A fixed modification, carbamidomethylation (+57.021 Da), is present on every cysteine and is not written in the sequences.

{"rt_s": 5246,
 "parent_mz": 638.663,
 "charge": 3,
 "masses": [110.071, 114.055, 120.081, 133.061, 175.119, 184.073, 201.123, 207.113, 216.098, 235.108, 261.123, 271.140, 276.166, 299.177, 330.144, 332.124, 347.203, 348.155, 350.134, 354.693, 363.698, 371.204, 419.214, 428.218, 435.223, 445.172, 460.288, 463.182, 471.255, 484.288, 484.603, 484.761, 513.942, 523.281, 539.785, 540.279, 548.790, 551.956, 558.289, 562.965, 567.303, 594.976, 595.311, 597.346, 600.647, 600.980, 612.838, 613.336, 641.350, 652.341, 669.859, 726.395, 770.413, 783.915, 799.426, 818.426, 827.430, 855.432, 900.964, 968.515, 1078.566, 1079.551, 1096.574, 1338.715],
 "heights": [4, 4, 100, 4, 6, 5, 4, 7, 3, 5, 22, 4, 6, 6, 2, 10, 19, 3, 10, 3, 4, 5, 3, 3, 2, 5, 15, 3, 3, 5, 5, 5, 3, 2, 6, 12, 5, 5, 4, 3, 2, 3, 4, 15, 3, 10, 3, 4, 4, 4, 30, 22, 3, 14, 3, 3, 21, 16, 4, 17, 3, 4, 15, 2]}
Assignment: [Acetyl]-AFSDIK[GG]QLEEHLATR, 99%
Modifications: acetylation on the N-terminus and a diglycine remnant of ubiquitin on K6
Formula: C83H132N24O28
Calculated mass: 1912.9643 Da
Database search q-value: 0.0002
Species: Phaffia rhodozyma
Residues whose order the peaks leave open: none
Ion assignments: Imm-H 110.071, b1 114.055, Imm-F 120.081, y1 175.119, int FS-CO 207.113, int FS 235.108, b2 261.123, y2 276.166, y5++ 299.177, b3-H2O 330.144, int FSD-H2O 332.124, y3 347.203, b3 348.155, int FSD 350.134, y6-H2O++ 354.693, y6++ 363.698, int K[GG]Q 371.204, y7-H2O++ 419.214, y7++ 428.218, b4-H2O 445.172, y4 460.288, b4 463.182, int DIK[GG] 471.255, int IK[GG]Q 484.288, y8++ 484.761, y9-H2O++ 539.785, y9-NH3++ 540.279, y9++ 548.790, y13+++ 551.956, int SDIK[GG] 558.289, y5 597.346, y14+++ 600.980, y10++ 669.859, y6 726.395, y12++ 783.915, y13-H2O++ 818.426, y13++ 827.430, y7 855.432, y14++ 900.964, y8 968.515, y9-H2O 1078.566, y9-NH3 1079.551, y9 1096.574, y10 1338.715

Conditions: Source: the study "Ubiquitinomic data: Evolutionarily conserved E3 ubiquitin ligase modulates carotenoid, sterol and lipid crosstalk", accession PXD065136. Material from Phaffia rhodozyma was analysed. Sample details: strain: CBS 6938; genotype: wild type; material: cells; time: 12 h culture; extract: K-ε-GG ubiquitin remnant peptide enrichment. Digested with trypsin. Instrument: Q Exactive HF-X, HCD.